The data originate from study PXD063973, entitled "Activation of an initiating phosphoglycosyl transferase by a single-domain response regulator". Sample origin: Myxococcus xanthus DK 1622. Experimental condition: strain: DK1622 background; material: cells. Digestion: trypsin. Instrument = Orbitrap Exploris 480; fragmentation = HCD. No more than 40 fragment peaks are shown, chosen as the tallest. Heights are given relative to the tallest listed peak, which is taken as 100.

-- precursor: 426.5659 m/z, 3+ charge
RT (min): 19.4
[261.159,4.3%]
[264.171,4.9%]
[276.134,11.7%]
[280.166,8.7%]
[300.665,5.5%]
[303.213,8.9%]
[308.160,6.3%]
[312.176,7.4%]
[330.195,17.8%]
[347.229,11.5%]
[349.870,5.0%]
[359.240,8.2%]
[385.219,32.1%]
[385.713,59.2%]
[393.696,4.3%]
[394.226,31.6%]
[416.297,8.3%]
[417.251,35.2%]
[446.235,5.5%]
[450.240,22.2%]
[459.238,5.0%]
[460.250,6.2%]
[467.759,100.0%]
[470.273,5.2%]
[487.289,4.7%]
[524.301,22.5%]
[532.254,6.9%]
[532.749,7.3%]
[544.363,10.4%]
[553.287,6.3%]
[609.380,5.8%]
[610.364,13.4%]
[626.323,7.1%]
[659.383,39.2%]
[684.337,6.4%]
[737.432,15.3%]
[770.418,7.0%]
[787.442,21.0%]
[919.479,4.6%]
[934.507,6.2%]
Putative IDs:
1) ETLFQDQLKR (confidence 99%)
Modifications: none | Precursor error: -1.3 ppm | Matched intensity: 65% | Bond coverage: 6 of 9 | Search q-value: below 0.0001 | Neutral mass: 1276.676 Da
Interpreted peaks:
303.213,y2
416.297,y3
659.383,y5
330.195,y5^2
787.442,y6
394.226,y6^2
934.507,y7
467.759,y7^2
312.176,y7^3
524.301,y8^2
349.870,y8^3
264.171,y4-NH3^2
770.418,y6-NH3
385.219,y6-H2O^2
385.713,y6-NH3^2
261.159,internal LF
276.134,internal FQ